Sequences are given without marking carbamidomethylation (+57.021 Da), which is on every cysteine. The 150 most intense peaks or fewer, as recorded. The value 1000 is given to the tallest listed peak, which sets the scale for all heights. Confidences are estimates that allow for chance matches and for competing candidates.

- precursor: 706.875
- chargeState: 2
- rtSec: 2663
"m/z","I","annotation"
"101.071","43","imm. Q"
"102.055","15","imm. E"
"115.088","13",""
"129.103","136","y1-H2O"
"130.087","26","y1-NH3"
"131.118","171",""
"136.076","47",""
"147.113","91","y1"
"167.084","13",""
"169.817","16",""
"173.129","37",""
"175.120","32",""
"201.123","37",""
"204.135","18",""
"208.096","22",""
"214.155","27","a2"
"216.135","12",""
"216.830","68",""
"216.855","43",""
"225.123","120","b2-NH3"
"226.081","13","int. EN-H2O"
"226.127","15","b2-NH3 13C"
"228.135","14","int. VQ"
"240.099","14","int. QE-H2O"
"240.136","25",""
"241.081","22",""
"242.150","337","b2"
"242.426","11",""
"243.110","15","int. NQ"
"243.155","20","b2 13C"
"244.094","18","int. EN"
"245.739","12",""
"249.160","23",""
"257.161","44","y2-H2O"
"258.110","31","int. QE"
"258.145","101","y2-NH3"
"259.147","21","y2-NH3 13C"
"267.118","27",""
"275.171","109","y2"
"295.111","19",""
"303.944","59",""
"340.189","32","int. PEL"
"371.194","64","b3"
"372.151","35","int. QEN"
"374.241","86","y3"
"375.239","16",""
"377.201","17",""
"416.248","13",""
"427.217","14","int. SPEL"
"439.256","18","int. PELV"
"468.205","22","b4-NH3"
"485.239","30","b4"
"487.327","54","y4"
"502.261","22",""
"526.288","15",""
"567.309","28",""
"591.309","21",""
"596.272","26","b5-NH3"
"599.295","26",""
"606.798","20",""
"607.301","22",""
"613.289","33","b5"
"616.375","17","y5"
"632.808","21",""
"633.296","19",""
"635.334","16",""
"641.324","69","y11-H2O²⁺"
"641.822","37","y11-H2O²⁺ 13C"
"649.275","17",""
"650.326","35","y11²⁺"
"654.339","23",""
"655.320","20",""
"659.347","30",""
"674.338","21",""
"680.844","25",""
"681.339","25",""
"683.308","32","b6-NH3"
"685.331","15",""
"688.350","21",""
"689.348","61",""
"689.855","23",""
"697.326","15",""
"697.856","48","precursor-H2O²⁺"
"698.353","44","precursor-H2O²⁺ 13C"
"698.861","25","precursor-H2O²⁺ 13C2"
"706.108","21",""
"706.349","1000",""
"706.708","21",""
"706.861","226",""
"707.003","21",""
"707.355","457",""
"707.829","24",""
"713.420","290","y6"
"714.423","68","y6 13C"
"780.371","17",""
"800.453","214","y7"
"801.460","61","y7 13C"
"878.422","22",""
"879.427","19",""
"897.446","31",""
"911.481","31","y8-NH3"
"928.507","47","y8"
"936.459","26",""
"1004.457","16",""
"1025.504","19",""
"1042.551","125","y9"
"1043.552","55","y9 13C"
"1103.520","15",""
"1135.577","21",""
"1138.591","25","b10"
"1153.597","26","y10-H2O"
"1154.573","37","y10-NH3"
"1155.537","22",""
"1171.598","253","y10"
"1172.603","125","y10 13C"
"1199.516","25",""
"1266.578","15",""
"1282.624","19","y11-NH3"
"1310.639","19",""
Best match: LQENQSPELVQK (secure)
Elemental formula: C60H101N17O22 | Matched intensity: 50% | Backbone bonds with an ion: 11 of 11 | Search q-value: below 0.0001 | Source protein: Protein OS-9 (Os9, Q8K2C7) | Organism: Mus musculus | Neutral mass: 1411.735 Da

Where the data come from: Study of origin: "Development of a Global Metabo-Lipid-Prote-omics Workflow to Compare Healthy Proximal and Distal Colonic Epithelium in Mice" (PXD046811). The sample was prepared from Mus musculus. Sample details: genotype: wild type; health: healthy. Digestion enzyme: trypsin. Note that the data were acquired on Q Exactive HF-X with HCD fragmentation.